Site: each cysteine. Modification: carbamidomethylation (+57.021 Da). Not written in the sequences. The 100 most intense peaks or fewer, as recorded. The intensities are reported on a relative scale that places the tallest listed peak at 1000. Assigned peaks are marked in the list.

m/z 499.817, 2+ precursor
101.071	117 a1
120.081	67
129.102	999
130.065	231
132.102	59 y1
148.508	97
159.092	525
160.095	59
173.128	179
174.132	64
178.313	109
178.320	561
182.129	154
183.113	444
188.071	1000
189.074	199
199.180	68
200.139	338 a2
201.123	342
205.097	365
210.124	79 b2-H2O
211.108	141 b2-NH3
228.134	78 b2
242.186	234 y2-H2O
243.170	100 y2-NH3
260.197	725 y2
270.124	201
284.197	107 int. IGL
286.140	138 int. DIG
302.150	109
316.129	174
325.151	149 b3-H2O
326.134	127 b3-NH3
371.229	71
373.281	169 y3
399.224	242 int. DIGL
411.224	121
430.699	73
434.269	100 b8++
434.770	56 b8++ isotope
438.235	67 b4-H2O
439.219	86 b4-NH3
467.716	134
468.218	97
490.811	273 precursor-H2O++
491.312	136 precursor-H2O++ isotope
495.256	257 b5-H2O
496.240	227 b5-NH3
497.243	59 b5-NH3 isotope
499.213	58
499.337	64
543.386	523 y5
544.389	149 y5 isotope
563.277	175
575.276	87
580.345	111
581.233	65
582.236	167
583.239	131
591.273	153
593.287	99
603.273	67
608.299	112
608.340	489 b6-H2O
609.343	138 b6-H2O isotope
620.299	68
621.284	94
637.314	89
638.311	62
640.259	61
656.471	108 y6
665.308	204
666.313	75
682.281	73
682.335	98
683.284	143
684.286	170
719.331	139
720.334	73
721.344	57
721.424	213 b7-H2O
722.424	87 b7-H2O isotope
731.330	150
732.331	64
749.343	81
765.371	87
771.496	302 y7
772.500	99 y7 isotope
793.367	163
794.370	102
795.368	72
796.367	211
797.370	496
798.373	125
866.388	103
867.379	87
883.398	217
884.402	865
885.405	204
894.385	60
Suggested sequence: QVDIGLIKL
Confidence: 99%
Modifications: none | Chemical formula: C46H83N11O13 | Calculated monoisotopic mass: 997.6172 Da | Measured neutral mass: 997.619 Da

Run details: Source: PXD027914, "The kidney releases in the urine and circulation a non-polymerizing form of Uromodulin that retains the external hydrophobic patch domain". Taxonomy: Homo sapiens. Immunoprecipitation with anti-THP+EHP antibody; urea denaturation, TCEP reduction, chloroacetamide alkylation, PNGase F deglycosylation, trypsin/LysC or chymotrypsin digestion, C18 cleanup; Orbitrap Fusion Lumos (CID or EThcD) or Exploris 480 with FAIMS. Experimental condition: method: Orbitrap Fusion Lumos, chymotrypsin digest, EThcD. Digested with chymotrypsin. Fragmented using HCD.